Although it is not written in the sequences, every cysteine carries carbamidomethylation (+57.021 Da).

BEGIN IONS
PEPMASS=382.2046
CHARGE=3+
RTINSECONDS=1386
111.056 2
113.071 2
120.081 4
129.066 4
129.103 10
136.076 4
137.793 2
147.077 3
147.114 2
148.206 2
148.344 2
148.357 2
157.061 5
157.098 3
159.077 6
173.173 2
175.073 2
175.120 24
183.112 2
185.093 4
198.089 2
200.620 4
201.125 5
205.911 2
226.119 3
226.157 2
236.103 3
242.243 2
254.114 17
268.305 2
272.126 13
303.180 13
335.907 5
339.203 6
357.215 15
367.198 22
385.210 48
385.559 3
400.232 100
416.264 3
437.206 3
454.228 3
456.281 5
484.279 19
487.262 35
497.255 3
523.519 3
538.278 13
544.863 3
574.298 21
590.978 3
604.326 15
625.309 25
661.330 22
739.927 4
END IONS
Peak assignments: y1 = 175.120; y2 = 303.180; y3 = 400.232; y3^2+ = 200.620; y4 = 487.262; y5 = 574.298; y6 = 661.330; b2 = 185.093; b3 = 272.126; b4 = 385.210; b5 = 484.279; b3-18 = 254.114; b4-18 = 367.198; a2 = 157.098; a4 = 357.215; a5 = 456.281; int(SS-28) = 147.077; int(SS-18) = 157.061; int(SS) = 175.073; int(SL-18) = 183.112; int(SL) = 201.125; int(PQ) = 226.119
Suggested sequence: PSSLVSSSPQR
Assignment confidence: 0.99
PTMs: none
Monoisotopic mass: 1143.5884 Da
Mass error: +3.1 ppm
Explained intensity: 72%
Backbone bonds with an ion: 9 of 10
Taxon: Homo sapiens
Measured neutral mass: 1143.592 Da
Stretches of unproven order: P1-S2

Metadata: The sample was obtained from Homo sapiens. Digestion was done with trypsin. Spectra were acquired by HCD fragmentation.